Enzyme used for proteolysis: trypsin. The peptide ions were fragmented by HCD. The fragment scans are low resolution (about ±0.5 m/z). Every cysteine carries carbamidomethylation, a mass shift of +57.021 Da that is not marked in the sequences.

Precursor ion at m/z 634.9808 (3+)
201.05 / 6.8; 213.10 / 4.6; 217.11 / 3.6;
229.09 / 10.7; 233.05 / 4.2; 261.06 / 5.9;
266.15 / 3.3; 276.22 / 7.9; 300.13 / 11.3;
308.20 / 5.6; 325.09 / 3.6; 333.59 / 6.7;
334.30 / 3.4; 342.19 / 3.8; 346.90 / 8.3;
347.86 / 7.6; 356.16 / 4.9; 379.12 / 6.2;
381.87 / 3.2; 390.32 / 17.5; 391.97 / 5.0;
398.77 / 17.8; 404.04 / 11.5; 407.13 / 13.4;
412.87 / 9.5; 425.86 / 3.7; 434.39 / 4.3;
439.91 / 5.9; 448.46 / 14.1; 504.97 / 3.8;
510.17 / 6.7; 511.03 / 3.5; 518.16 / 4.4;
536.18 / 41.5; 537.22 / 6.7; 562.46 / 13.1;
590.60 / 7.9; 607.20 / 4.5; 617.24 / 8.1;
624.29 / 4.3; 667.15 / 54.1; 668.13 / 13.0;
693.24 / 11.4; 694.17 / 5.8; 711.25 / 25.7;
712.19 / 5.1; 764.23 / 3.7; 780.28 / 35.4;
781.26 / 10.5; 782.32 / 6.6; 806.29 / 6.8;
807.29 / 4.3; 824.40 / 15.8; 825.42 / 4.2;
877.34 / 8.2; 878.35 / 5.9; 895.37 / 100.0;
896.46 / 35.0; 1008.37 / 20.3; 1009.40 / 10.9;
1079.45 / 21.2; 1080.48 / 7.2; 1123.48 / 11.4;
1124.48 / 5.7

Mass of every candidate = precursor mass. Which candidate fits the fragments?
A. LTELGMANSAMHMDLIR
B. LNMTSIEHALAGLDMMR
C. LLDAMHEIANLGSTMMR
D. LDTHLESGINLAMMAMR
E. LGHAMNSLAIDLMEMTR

Answer: E

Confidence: high, 99%
What each peak is:
276.22	y(2) +TR
407.13	y(3) +M
536.18	y(4) +E
667.15	y(5) +M
780.28	y(6) +L
1079.45	y(9) +AID
308.20	b(3) +LGH
379.12	b(4) +A
510.17	b(5) +M
624.29	b(6) +N
711.25	b(7) +S
356.16	b(7)++
824.40	b(8) +L
412.87	b(8)++
1123.48	b(11) +AID
562.46	b(11)++
518.16	y(4)-H2O
607.20	b(6)-NH3
693.24	b(7)-H2O
806.29	b(8)-H2O
448.46	b(9)++ or y(7)++
877.34	y(7)-H2O or b(9)-H2O
895.37	y(7) or b(9)
1008.37	y(8) or b(10)
537.22	y(4) M+1
668.13	y(5) M+1
712.19	b(7) M+1
781.26	y(6) M+1
825.42	b(8) M+1
1080.48	y(9) M+1
1124.48	b(11) M+1